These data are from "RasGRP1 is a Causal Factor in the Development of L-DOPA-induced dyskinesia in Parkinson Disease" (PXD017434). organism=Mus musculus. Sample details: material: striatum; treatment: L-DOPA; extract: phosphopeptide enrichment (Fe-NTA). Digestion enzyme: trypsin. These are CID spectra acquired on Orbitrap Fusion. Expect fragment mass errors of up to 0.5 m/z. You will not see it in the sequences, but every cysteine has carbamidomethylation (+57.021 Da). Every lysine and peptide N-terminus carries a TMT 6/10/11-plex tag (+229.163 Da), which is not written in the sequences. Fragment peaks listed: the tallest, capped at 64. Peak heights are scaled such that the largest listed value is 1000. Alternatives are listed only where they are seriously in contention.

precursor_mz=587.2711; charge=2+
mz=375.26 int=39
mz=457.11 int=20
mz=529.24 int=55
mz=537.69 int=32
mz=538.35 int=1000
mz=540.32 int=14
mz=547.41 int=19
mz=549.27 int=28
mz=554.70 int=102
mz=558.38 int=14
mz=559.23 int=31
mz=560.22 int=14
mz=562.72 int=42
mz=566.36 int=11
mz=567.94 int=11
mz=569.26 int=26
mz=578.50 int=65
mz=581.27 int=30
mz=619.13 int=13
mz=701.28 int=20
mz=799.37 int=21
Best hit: SAS[Phospho]EDSIR
Est. probability: 45%
Runners-up: S[Phospho]ASEDSIR 40%
Same sequence; the site is what is uncertain.
From protein: Sodium channel protein type 2 subunit alpha (Scn2a, B1AWN6)
Observed mass: 1172.528 Da
Peak identities under the best match: 538.35 precursor-H3PO4++; 578.50 precursor-H2O++; 375.26 y3+; 799.37 b5+; 457.11 b3-H3PO4+; 701.28 b5-H3PO4+